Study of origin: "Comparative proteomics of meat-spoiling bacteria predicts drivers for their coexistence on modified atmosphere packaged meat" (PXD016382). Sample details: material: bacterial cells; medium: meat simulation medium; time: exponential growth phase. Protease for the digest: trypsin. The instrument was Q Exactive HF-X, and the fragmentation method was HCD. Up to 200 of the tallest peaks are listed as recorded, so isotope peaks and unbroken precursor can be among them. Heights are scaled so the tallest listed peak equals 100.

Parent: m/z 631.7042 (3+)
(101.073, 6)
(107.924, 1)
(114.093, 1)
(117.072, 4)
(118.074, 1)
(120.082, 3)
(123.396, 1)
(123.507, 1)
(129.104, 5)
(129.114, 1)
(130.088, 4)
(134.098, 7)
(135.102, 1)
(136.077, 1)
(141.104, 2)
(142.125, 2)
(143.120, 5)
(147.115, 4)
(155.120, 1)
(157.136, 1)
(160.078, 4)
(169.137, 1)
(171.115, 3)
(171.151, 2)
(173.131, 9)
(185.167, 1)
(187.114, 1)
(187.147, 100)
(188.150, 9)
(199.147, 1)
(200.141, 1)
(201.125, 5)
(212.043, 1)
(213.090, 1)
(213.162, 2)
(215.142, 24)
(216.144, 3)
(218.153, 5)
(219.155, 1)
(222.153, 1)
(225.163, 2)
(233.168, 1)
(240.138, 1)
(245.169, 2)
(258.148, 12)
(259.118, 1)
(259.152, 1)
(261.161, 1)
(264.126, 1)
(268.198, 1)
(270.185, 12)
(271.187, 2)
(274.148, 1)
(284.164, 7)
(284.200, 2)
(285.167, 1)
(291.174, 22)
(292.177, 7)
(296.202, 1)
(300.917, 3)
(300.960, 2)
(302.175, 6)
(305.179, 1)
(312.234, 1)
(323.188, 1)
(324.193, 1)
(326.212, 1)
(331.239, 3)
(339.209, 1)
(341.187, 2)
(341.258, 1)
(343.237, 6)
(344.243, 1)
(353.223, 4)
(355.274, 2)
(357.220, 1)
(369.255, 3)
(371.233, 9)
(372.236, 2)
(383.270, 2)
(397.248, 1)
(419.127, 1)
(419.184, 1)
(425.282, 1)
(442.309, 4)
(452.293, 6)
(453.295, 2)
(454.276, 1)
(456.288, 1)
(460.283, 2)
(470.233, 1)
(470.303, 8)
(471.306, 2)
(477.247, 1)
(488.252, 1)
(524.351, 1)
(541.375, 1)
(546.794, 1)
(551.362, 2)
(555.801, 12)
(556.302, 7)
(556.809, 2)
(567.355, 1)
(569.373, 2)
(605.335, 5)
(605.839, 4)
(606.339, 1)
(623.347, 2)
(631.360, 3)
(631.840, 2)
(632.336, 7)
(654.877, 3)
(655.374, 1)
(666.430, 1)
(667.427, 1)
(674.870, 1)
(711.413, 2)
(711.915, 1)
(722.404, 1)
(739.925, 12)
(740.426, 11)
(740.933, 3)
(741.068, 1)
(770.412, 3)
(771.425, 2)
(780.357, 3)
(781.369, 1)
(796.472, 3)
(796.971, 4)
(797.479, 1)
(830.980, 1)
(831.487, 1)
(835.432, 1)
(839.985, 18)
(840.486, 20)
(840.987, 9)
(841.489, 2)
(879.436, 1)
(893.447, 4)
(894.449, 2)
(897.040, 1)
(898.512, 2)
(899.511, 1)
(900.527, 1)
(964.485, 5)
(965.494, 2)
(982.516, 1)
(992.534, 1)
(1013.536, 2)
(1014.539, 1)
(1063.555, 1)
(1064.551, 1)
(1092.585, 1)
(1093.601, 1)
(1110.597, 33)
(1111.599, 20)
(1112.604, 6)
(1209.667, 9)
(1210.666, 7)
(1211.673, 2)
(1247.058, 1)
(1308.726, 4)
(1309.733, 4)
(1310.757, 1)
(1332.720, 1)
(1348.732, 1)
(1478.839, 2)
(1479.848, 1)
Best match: TLSLGLVVPDKFYELAK (99%)
Elemental formula: C90H145N19O25
Mass error: +13.1 ppm
Explained intensity: 72%
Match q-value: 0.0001
Stretches of unproven order: T1-L2
Annotated peaks:
147.12 → y1 +K
218.15 → y2 +A
331.24 → y3 +L
460.28 → y4 +E
623.35 → y5 +Y
770.41 → y6 +F
898.51 → y7 +K
1013.54 → y8 +D
1110.60 → y9 +P
555.80 → y9^2+
1209.67 → y10 +V
605.34 → y10^2+
1308.73 → y11 +V
654.88 → y11^2+
711.41 → y12^2+ +L
1478.84 → y13 +G
739.93 → y13^2+
796.47 → y14^2+ +L
839.99 → y15^2+ +S
215.14 → b2 +TL
302.18 → b3 +S
129.10 → y1-18
130.09 → y1-17
200.14 → y2-18
201.13 → y2-17
1092.59 → y9-18
546.79 → y9-18^2+
830.98 → y15-18^2+
284.16 → b3-18
397.25 → b4-18
454.28 → b5-18
567.36 → b6-18
666.43 → b7-18
187.15 → a2
143.12 → internal-LG-28
171.12 → internal-LG
171.15 → internal-VV-28
185.17 → internal-LV-28
199.15 → internal-VV
213.09 → internal-PD
213.16 → internal-LV
240.14 → internal-SLG-18
258.15 → internal-SLG
270.19 → internal-GLV
284.20 → internal-LGL
296.20 → internal-VVP
312.23 → internal-LVV
341.19 → internal-PDK
369.26 → internal-GLVV
371.23 → internal-LSLG
383.27 → internal-LGLV
120.08 → imm F
136.08 → imm Y
188.15 → a2 isotope
216.14 → b2 isotope
219.16 → y2 isotope
259.15 → internal-SLG isotope
271.19 → internal-GLV isotope
285.17 → b3-18 isotope
372.24 → internal-LSLG isotope
556.30 → y9^2+ isotope
556.81 → y9^2+ 2nd isotope
605.84 → y10^2+ isotope
606.34 → y10^2+ 2nd isotope
655.37 → y11^2+ isotope
711.92 → y12^2+ isotope
740.43 → y13^2+ isotope
740.93 → y13^2+ 2nd isotope
796.97 → y14^2+ isotope
797.48 → y14^2+ 2nd isotope
831.49 → y15-18^2+ isotope
840.49 → y15^2+ isotope
840.99 → y15^2+ 2nd isotope
841.49 → y15^2+ 3rd isotope
899.51 → y7 isotope
1014.54 → y8 isotope
1111.60 → y9 isotope
1112.60 → y9 2nd isotope
1210.67 → y10 isotope
1211.67 → y10 2nd isotope
1309.73 → y11 isotope
1479.85 → y13 isotope